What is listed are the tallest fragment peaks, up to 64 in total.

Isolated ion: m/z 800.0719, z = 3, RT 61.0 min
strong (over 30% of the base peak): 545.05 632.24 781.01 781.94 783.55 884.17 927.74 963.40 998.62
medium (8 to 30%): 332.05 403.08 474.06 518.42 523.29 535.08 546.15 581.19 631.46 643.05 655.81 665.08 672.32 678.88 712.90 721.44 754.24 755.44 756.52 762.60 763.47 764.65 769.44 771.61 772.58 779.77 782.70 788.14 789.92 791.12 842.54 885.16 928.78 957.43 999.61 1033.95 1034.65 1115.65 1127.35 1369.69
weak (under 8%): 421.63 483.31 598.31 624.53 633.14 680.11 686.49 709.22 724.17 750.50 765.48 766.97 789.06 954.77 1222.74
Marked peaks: y4 518.42 | y5 631.46 | y7 842.54 | y7^2+ 421.63 | y8 957.43 | y10 1127.35 | y16^2+ 884.17 | y17^2+ 927.74 | y18^2+ 963.40 | y19^2+ 998.62 | y20^2+ 1033.95 | b3 332.05 | b4 403.08 | b5 474.06 | b6 545.05 | b7 632.24 | b11 1115.65 | b14^2+ 665.08 | b15^2+ 721.44 | b14-H2O^2+ 655.81 | b6 iso1 546.15 | b7 iso1 633.14
First choice: [+42.0106]-AAFAAASPSIWVGGLDPNLNEQK, 99%
Formula: C108H164N28O34
Monoisotopic mass: 2397.1965 Da
Precursor mass error: -1.1 ppm
Bonds covered: 12 of 22

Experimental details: Organism: Trypanosoma brucei. The study characterises the Trypanosoma brucei ER-associated mRNA-binding protein ERBP1. Proteins co-purifying with TAP-tagged ERBP1 from bloodstream-form cells were identified by LC-MS in three independent experiments, with TAP-GFP cell lines as control. Tandem affinity purification of TAP-ERBP1 (IgG sepharose, TEV cleavage, calmodulin column, EGTA elution) from bloodstream-form T. brucei; co-purifying proteins analysed by LC-MS on an LTQ Orbitrap; label-free quantification. Recorded for this sample: material: bloodstream-form cells, affinity-purified protein complexes; extract: tandem affinity purification eluate. Proteins were digested with trypsin. The measurements used LTQ Orbitrap as the mass spectrometer and CID for fragmentation. Fragments were measured at unit resolution, so match them within 0.5 m/z.